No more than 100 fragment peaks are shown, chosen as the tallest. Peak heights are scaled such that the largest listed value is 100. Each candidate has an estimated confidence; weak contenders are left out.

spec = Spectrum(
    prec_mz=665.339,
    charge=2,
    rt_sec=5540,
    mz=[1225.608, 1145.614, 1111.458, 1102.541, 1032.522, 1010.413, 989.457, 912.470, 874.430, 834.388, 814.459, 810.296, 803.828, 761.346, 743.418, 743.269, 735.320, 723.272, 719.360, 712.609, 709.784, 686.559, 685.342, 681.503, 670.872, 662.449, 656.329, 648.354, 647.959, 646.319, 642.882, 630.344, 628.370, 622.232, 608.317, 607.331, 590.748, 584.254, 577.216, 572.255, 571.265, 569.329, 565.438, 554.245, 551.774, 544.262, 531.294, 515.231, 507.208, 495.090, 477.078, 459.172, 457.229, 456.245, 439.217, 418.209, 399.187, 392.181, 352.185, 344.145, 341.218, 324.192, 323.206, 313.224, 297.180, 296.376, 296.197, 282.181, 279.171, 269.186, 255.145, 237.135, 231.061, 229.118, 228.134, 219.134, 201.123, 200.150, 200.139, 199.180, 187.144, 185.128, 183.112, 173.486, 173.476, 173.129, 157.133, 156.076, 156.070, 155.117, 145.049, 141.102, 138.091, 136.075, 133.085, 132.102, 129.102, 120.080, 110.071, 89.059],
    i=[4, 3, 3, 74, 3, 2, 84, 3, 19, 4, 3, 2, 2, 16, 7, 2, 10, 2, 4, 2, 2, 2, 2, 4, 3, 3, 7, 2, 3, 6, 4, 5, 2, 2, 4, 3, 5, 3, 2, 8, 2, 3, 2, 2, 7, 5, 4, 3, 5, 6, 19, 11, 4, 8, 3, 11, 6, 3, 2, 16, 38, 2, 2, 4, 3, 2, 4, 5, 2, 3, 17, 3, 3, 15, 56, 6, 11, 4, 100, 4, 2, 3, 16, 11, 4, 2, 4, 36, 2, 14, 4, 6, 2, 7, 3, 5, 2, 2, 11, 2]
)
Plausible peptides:
1. NLIDLDDLYVH	confident
Mods: none
Molecular formula: C60H92N14O20
Monoisotopic mass: 1328.6612 Da
Matched intensity: 69%
Bonds covered: 10 of 10
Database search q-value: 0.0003
Neutral mass: 1328.663 Da
Residues whose order the peaks leave open: none
Peak annotations: 110.07 [Imm-H], 136.08 [Imm-Y], 156.08 [y1], 200.14 [a2], 201.12 [internal-ID-CO], 228.13 [b2], 229.12 [internal-ID], 231.06 [internal-DD], 237.14 [y2-H2O], 255.15 [y2], 313.22 [a3], 323.21 [b3-H2O], 324.19 [b3-NH3], 341.22 [b3], 344.15 [internal-DLD], 392.18 [internal-DLY], 418.21 [y3], 439.22 [b4-NH3], 456.25 [b4], 457.23 [internal-IDLD], 459.17 [internal-DLDD], 507.21 [internal-DDLY], 531.29 [y4], 551.77 [y9²⁺], 569.33 [b5], 608.32 [y10²⁺], 646.32 [y5], 656.33 [p-H2O²⁺], 761.35 [y6], 874.43 [y7], 912.47 [b8], 989.46 [y8], 1102.54 [y9]

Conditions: The sample is from Homo sapiens. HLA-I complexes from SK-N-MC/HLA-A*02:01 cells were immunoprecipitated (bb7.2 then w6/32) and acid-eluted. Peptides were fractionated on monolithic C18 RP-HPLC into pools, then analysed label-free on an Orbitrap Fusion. The peptides went into the measurement without being digested by a protease. The fragmentation method was HCD, and the measurements were made on Orbitrap Fusion.